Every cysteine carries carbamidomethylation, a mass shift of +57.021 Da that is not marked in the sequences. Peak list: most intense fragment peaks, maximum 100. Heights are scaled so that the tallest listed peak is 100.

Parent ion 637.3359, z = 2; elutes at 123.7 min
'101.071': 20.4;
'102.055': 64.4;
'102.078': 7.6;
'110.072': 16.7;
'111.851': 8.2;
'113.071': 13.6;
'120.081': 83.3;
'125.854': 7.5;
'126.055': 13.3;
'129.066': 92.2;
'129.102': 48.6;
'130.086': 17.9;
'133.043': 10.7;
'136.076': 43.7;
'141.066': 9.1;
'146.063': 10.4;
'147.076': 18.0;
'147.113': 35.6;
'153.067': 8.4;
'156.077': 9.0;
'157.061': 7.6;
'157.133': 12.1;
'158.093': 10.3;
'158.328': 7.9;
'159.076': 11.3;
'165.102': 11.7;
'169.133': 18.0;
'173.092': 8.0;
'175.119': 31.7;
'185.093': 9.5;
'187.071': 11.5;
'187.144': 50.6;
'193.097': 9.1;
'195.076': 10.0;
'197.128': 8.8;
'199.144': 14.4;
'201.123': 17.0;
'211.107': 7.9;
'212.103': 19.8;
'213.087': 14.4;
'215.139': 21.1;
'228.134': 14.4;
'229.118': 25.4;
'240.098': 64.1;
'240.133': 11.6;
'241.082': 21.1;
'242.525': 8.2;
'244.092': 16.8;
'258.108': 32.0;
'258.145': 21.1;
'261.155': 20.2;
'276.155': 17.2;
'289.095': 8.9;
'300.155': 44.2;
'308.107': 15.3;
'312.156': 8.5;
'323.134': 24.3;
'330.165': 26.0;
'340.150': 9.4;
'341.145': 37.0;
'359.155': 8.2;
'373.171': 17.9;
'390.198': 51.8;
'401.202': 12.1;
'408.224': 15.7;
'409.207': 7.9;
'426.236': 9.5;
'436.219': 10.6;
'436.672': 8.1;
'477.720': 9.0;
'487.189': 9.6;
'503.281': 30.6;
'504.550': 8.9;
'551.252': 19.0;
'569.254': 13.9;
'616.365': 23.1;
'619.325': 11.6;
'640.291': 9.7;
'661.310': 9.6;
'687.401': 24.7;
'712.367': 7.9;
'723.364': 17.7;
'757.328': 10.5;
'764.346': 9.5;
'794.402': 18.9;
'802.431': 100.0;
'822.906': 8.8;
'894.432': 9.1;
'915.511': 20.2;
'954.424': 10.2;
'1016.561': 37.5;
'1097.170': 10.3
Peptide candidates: {"EQTIDAIINEK": "firm"}
Mass error: +0.9 ppm | Matched intensity: 44% | Source protein: TAR DNA-binding protein 43 N-terminal domain-containing protein (Bm9363, A0A4E9F1C6) | Position in protein: 1673-1683
Explained peaks:
- imm(Q), 101.071
- a1, 102.055
- y1-H2O, 129.102
- y1-NH3, 130.086
- y1, 147.113
- b2-H2O, 240.098
- b2-NH3, 241.082
- b2, 258.108
- y2-H2O, 258.145
- y2, 276.155
- int IDA, 300.155
- int TID-H2O, 312.156
- int TID, 330.165
- b3-H2O, 341.145
- b3, 359.155
- y3-NH3, 373.171
- y3, 390.198
- int TIDA, 401.202
- y4, 503.281
- b5-H2O, 569.254
- y5, 616.365
- b6-H2O, 640.291
- y6, 687.401
- y7, 802.431
- y8, 915.511
- y9, 1016.561

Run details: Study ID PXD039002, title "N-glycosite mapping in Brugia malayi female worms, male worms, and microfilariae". The sample under study is from Brugia malayi. Experimental condition: material: whole worms; time: adult male; treatment: PNGase F deglycosylation in 18O water; extract: total tryptic peptides (no enrichment). The proteins underwent trypsin digestion. Which instrument? Q Exactive.